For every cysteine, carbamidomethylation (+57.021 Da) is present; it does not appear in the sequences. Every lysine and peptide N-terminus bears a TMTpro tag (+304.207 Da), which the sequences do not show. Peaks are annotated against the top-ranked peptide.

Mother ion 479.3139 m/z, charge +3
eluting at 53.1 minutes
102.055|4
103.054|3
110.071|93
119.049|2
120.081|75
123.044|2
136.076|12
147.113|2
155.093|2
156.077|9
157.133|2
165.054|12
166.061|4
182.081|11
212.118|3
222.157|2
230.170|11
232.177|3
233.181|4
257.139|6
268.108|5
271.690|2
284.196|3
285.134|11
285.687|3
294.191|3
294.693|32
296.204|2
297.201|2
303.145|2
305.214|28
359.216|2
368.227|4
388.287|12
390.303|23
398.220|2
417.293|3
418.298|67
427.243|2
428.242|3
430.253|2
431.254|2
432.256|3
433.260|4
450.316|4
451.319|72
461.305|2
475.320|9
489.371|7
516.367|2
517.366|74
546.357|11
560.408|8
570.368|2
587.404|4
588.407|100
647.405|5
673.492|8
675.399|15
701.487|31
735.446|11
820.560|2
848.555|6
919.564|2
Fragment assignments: 451.319 = y(1) +K, 294.693 = y(2) 2+ +H, 735.446 = y(3) +F, 368.227 = y(3) 2+, 919.564 = y(5) +AI, 418.298 = b(1) +L, 517.366 = b(2) +V, 588.407 = b(3) +A, 701.487 = b(4) +I, 848.555 = b(5) +F, 570.368 = y(2)-H2O, 390.303 = a(1), 489.371 = a(2), 560.408 = a(3), 673.492 = a(4), 820.560 = a(5), 257.139 = int. FH-CO, 284.196 = int. VAI, 285.134 = int. FH, 398.220 = int. IFH, 110.071 = imm H, 120.081 = imm F, 305.214 = cleaved tag
Assignment: LVAIFHK
Estimated probability: 98%
Mods: only the fixed ones; Mass error: -0.6 ppm; Bond coverage: 6 of 6; Protein match: Protein S100-A6 (S100A6, P06703); Residues: 12-18; Observed mass: 1434.920 Da

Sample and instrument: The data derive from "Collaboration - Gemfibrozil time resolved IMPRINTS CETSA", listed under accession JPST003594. This sample is of Homo sapiens origin. Experimental condition: strain: PC3; fraction: 5. The digestion used trypsin. Fragmentation was carried out by HCD, with Q Exactive as the instrument.